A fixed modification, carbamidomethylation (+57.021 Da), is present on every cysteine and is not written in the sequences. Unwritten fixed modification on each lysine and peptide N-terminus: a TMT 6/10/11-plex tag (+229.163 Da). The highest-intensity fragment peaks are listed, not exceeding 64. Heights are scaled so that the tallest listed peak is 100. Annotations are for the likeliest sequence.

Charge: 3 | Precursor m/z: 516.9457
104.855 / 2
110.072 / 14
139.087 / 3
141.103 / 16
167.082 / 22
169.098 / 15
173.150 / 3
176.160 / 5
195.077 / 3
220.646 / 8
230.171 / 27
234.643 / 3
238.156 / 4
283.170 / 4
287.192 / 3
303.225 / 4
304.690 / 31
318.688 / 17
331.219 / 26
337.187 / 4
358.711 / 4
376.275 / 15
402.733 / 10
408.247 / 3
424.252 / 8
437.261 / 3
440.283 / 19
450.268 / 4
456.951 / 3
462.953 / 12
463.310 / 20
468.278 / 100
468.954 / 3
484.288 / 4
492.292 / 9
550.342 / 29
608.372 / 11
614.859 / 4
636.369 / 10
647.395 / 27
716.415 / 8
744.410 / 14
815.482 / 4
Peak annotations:
110.07: immonium H
141.10: internal PA-CO
169.10: internal PA
230.17: cleaved tag
234.64: b(2)²⁺
283.17: b(3)²⁺
303.23: a(1)
318.69: b(4)²⁺
331.22: b(1)
358.71: y(5)-H3PO4²⁺
376.28: y(1)
402.73: b(6)-H3PO4²⁺
408.25: y(6)-H3PO4²⁺
440.28: a(2)
450.27: b(2)-H2O
463.31: y(2)
468.28: b(2)
484.29: prec-H3PO4³⁺
492.29: y(8)-H3PO4²⁺
550.34: y(3)
608.37: a(4)
636.37: b(4)
647.40: y(4)
716.42: y(5)-H3PO4
815.48: y(6)-H3PO4
Proposed peptide: THPAVS[Phospho]PSSK
Confidence: confident
Close rivals: none in contention
Modifications: phosphorylation on S6 | Elemental formula: C59[13C]8H112N15[15N]2O22P | Theoretical neutral mass: 1547.8115 Da | Intensity explained: 75% | Backbone bonds with an ion: 8 of 9 | Source protein: Ankyrin-2 (Ank2, Q8C8R3) | Position in protein: 1772-1781 | Order not fixed by the main ion series: V5-S6

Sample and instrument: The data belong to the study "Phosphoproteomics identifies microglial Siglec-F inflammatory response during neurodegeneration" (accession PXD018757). Biological source: Mus musculus. Sample details: method: TMT labelled, phosphopeptide enrichment, LC-MS/MS. The proteins were cleaved with trypsin. Peptide fragmentation: HCD.